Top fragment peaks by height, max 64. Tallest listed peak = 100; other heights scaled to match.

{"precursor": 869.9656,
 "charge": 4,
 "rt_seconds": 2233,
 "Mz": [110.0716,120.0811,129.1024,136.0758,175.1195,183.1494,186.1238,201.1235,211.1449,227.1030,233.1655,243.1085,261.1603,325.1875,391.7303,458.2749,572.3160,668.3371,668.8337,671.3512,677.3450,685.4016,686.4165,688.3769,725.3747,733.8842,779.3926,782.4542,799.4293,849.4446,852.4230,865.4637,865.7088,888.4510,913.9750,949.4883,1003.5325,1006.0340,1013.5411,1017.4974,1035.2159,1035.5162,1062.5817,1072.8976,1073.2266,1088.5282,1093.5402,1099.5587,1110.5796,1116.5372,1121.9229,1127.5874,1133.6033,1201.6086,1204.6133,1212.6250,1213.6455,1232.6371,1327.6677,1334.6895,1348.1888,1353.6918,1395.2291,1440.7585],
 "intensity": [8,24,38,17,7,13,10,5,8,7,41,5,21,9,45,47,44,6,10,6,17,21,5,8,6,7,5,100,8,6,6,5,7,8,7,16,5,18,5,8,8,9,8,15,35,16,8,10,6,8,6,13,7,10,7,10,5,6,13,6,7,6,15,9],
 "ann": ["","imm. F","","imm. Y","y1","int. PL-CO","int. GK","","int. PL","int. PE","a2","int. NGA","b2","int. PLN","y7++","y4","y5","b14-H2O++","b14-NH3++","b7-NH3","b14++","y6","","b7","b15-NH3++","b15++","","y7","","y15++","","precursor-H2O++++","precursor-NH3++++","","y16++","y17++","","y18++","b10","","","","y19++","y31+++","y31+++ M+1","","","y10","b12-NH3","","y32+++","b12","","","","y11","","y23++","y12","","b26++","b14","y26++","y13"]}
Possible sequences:
1) IFNGAGKPLDGGPEIIAEEKLDIN(-17.03)GYPLNPVSR	0.70
Neutral mass: 3475.833 Da

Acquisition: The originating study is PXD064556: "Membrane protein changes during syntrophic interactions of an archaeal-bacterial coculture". Organisms in this study: Nitratidesulfovibrio vulgaris str. Hildenborough and Methanococcus maripaludis S2. The peptides come from proteins digested with trypsin. Instrument: Orbitrap Exploris 480 (fragmentation by HCD).